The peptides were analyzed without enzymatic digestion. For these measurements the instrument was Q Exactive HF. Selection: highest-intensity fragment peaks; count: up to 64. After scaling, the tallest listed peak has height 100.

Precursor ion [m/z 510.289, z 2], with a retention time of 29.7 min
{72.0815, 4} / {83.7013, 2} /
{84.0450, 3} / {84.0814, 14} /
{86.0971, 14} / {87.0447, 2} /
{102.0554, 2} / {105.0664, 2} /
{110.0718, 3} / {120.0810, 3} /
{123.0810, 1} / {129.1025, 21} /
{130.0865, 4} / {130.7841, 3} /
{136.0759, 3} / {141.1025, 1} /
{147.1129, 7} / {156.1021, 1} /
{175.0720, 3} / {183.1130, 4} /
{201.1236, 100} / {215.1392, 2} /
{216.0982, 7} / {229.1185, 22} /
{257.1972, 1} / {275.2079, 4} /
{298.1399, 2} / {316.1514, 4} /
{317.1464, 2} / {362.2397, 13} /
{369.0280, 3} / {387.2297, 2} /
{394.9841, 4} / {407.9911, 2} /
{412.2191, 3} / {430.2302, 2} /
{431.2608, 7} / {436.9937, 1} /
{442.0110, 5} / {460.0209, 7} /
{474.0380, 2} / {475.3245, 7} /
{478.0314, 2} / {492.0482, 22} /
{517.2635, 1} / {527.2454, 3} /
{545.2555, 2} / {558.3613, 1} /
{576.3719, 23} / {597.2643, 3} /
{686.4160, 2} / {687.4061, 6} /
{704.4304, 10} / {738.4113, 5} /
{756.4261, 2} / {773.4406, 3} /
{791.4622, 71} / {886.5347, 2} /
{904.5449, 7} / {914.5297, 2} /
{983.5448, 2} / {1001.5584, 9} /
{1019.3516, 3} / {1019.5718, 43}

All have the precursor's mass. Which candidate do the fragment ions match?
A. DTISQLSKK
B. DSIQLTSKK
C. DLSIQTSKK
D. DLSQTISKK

Candidate D. Matched b and y ions per candidate: 6 for A, 7 for B, 8 for C and 11 for D.

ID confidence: near certain, 99%
What each peak is: imm(Q-NH3) = 84.0450; imm(K-NH3) = 84.0814; imm(L/I) = 86.0971; y1-H2O = 129.1025; y1-NH3 = 130.0865; y1 = 147.1129; a2 = 201.1236; int(TI) = 215.1392; int(SQ) = 216.0982; b2 = 229.1185; y2-H2O = 257.1972; y2 = 275.2079; b3-H2O = 298.1399; b3 = 316.1514; int(SQT) = 317.1464; y3 = 362.2397; y7-H2O 2+ = 387.2297; int(LSQT) = 430.2302; y4 = 475.3245; a5 = 517.2635; b5-H2O = 527.2454; b5 = 545.2555; y5-H2O = 558.3613; y5 = 576.3719; y6-H2O = 686.4160; y6-NH3 = 687.4061; y6 = 704.4304; y7 = 791.4622; y8-H2O = 886.5347; y8 = 904.5449; p = 1019.5718